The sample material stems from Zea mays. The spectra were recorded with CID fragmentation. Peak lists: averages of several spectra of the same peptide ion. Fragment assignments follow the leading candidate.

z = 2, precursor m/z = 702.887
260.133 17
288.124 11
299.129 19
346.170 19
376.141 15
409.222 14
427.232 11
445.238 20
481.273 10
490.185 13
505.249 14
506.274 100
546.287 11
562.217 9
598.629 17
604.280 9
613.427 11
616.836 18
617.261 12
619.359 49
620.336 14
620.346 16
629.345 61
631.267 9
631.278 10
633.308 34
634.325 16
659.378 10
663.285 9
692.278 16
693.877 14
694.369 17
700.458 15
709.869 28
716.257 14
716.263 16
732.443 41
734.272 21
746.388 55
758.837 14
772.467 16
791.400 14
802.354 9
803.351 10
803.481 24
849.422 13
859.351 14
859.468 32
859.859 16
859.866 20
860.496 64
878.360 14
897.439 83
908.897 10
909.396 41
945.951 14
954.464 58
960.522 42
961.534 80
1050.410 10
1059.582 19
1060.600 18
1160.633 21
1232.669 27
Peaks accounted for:
346.170,b3
427.232,b4-18
445.238,b4
505.249,y4
546.287,b5
620.346,y11-18(2+)
629.345,y11(2+)
633.308,y5
659.378,b6
693.877,prec-18(2+)
694.369,prec-17(2+)
746.388,y6
772.467,b7
859.468,y7
960.522,y8
1059.582,y9
1060.600,y9 13C
1160.633,y10
Potential peptides: {"FPTVTLLQVAC(cam)R": 0.99}
Modifications: carbamidomethylation on C11 | Intensity explained: 29% | Bond coverage: 8 of 11